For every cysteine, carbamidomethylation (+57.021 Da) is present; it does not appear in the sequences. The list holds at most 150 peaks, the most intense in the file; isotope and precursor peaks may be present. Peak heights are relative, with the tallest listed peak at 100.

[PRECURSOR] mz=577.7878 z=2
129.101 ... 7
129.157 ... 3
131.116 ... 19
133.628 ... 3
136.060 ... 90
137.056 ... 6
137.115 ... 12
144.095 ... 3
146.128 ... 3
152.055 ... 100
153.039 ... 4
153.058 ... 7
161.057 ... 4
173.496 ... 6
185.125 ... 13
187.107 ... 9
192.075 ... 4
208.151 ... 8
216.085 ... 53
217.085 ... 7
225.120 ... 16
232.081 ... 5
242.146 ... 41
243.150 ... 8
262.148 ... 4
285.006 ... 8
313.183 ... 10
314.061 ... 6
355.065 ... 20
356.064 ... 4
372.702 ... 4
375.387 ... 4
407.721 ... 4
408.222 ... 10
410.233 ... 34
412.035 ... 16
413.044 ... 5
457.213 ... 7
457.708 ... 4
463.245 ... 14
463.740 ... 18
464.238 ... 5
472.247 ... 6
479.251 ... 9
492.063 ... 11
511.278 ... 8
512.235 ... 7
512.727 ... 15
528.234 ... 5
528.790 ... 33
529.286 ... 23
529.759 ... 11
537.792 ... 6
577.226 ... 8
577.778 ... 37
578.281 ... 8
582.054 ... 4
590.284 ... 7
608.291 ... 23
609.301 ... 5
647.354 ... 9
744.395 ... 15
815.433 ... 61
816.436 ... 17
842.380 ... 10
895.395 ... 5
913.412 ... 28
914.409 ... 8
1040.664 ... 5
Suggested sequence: LQAK[Label:13C(6)15N(2)]ES[Phospho]PQR[Label:13C(6)15N(4)] - confident
PTMs: a heavy SILAC label on K4, phosphorylation on S6 and a heavy SILAC label on R9
Molecular formula: C32[13C]12H78N9[15N]6O18P
Error: -0.1 ppm
Explained intensity: 48%
Bond coverage: 5 of 8
From protein: WD repeat-containing protein 43 (WDR43, Q15061)
Species: Homo sapiens
Precursor neutral mass: 1153.561 Da
Order taken from the database: L1-Q2, K4-S6
Fragment assignments: y1 at 185.125, int(AK[Label:13C(6)15N(2)]) at 208.151, b2-NH3 at 225.120, b2 at 242.146, b2 isotope at 243.150, b3 at 313.183, b7-H3PO4++ at 372.702, y7-H3PO4++ at 408.222, y3 at 410.233, y7++ at 457.213, y7++ isotope at 457.708, y8-H3PO4++ at 472.247, y4-H3PO4 at 479.251, y8-H2O++ at 512.235, y8-NH3++ at 512.727, precursor-H3PO4++ at 528.790, precursor-H3PO4++ isotope at 529.286, precursor++ at 577.778, precursor++ isotope at 578.281, y5-H3PO4 at 608.291, y5-H3PO4 isotope at 609.301, b6-H3PO4 at 647.354, b7-H3PO4 at 744.395, y7-H3PO4 at 815.433, y7-H3PO4 isotope at 816.436, b7 at 842.380, y7-H2O at 895.395, y7 at 913.412, y7 isotope at 914.409

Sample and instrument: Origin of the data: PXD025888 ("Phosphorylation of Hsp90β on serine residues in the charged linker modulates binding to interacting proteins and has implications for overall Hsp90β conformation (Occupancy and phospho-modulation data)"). This sample is of Homo sapiens origin. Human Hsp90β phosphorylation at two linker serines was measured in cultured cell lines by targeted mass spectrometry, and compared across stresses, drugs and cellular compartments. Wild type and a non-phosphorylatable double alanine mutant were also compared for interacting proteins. The mass spectrometer was Orbitrap Fusion.